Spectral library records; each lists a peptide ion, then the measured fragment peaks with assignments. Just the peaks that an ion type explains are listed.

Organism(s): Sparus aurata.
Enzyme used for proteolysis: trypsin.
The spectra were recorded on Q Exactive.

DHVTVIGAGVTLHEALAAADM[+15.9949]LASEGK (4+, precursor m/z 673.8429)
186.122 [13.3] = y2-H2O
197.127 [18.0] = int(TL-H2O)
201.122 [100.0] = int(VT)
204.133 [41.1] = y2
215.138 [14.9] = int(TL)
228.132 [19.9] = int(AGV)
242.148 [12.7] = int(IGA)
253.091 [78.6] = b2
258.106 [13.7] = int(AAD)
263.068 [17.7] = int(DM[+15.9949])
272.158 [18.2] = int(LAS)
315.163 [16.8] = y3-H2O
333.173 [14.8] = y3
352.158 [52.0] = b3
420.205 [48.1] = y4
435.195 [21.9] = b4-H2O
453.205 [18.2] = b4
491.242 [76.5] = y5
534.263 [40.6] = b5-H2O
552.274 [29.5] = b5
604.327 [56.5] = y6
665.357 [31.1] = b6
715.370 [23.0] = b14(2+)
722.377 [14.5] = b7
750.887 [63.7] = b15(2+)
802.386 [13.1] = y8-CH4SO
807.430 [40.9] = b16(2+)
842.947 [42.0] = b17(2+)
866.381 [19.0] = y8
878.467 [22.1] = b18(2+)
949.503 [29.5] = b10
971.489 [15.2] = b20(2+)
Certainty: confident